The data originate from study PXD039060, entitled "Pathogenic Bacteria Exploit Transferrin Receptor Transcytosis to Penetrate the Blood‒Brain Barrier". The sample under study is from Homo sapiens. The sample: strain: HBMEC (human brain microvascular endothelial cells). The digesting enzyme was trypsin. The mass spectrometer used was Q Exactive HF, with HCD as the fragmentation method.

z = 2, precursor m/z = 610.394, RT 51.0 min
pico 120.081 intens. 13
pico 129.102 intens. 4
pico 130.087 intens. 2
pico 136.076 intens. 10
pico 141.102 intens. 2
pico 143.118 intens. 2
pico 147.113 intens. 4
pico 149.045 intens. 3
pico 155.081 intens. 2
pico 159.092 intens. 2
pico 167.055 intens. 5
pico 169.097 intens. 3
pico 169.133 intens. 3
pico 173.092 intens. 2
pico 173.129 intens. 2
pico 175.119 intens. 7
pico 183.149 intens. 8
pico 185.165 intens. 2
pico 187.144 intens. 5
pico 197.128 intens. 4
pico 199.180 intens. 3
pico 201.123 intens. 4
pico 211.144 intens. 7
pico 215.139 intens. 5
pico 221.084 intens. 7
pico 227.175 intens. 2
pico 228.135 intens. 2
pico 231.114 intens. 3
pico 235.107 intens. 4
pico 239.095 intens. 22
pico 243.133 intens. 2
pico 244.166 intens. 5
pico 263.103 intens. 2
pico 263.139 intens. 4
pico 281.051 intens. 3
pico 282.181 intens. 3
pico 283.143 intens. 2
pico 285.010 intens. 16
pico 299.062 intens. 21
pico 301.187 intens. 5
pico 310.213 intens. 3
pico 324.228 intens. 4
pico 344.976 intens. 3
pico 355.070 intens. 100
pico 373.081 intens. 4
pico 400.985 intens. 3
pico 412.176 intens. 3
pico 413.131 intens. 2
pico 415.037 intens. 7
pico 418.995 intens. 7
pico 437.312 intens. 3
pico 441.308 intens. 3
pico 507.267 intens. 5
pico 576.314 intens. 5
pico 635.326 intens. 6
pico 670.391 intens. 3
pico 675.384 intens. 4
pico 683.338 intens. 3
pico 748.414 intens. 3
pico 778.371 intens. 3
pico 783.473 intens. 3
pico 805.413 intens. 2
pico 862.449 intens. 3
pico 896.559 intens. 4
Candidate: IPILLIQQPGK (90%)
Modified residues: none
Molecular formula: C58H102N14O14
Calculated mass: 1218.7700 Da
Matched intensity: 12%
Bond coverage: 6 of 10
Source protein: Ribonucleases P/MRP protein subunit POP1 (POP1, Q99575)
Protein positions: 595-605
Organism: Homo sapiens
Residues the ladder does not order: I1-P2, I6-Q8, P9-G10
Labelled peaks: {"183.149": "a2", "211.144": "b2", "301.187": "y3", "324.228": "b3", "896.559": "y8", "147.113": "y1", "129.102": "y1-H2O", "783.473": "y7", "437.312": "b4", "670.391": "y6", "130.087": "y1-NH3"}